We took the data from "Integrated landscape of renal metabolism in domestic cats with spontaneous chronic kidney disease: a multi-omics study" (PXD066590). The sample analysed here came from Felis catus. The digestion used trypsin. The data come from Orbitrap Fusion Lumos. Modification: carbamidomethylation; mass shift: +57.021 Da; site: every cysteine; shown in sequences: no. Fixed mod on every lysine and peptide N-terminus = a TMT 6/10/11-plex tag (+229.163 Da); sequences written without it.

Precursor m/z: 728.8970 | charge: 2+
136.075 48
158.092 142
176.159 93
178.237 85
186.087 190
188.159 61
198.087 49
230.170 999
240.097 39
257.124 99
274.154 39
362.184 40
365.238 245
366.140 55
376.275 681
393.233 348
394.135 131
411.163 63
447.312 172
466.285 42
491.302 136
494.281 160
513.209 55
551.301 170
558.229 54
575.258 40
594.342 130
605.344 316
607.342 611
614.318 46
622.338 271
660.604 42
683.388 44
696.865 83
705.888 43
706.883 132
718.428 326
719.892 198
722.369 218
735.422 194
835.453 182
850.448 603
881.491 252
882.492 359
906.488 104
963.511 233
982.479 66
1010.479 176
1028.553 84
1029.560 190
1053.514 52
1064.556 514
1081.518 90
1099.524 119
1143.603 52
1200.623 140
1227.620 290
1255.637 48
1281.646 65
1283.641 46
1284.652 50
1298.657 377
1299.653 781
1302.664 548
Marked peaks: 136.08 = imm Y, 230.17 = intact tag, 365.24 = a1, 376.28 = y1, 393.23 = b1, 447.31 = y2, 466.29 = a2, 494.28 = b2, 551.30 = b3, 594.34 = a4, 607.34 = y3, 622.34 = b4, 719.89 = p-H2O^2, 722.37 = y4, 735.42 = b5, 835.45 = y5, 850.45 = b6, 906.49 = y6, 963.51 = y7, 982.48 = a7, 1010.48 = b7, 1053.51 = a8, 1064.56 = y8, 1081.52 = b8
Plausible peptides:
1) YTGALDCAK, probability 99%
Modified residues: only the fixed ones
Molecular formula: C58[13C]8H107N13[15N]2O19S
Monoisotopic mass: 1455.7797 Da
Protein: Solute carrier family 25 member 20 (SLC25A20, A0ABI8AT07)
Location: 149-157
Taxon: Felis catus
Order not fixed by the main ion series: none